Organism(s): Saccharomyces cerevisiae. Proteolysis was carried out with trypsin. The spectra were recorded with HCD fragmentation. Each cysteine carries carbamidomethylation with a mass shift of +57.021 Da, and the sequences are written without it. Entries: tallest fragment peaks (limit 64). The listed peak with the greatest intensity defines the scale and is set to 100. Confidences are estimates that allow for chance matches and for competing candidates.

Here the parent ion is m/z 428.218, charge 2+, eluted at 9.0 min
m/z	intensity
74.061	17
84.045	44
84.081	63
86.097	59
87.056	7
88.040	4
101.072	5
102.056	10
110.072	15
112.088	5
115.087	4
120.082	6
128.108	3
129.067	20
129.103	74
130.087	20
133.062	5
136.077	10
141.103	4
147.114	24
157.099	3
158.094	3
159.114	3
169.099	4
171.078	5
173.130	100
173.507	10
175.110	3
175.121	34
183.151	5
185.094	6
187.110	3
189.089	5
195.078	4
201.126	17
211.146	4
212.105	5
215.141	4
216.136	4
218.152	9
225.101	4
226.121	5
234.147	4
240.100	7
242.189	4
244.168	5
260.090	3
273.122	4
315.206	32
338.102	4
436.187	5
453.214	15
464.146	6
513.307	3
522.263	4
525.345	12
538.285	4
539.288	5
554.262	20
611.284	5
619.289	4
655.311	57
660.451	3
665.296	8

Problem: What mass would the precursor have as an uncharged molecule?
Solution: Taking the proton mass 1.00728 off the m/z and then multiplying by 2 gives 854.421 Da.

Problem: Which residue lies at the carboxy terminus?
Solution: R, that is, arginine.

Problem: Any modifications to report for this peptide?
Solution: No.

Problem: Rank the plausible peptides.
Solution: SLTTYDR
Conf.: probable, 95%
Alternative assignments: nothing close

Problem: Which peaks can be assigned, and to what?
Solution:
- y1, 175.12
- y3, 453.21
- y4, 554.26
- y5, 655.31
- b2, 201.13
- y1-NH3, 158.09
- y2-NH3, 273.12
- y3-NH3, 436.19
- a2, 173.13
- immonium T, 74.06
- immonium L/I, 86.10
- immonium D, 88.04
- immonium R-NH3, 112.09
- immonium Y, 136.08

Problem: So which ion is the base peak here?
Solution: m/z 173.130 is labelled a2, which refers to the first 2 residues (SL), charge 1+, minus CO.

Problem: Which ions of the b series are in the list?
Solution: b2.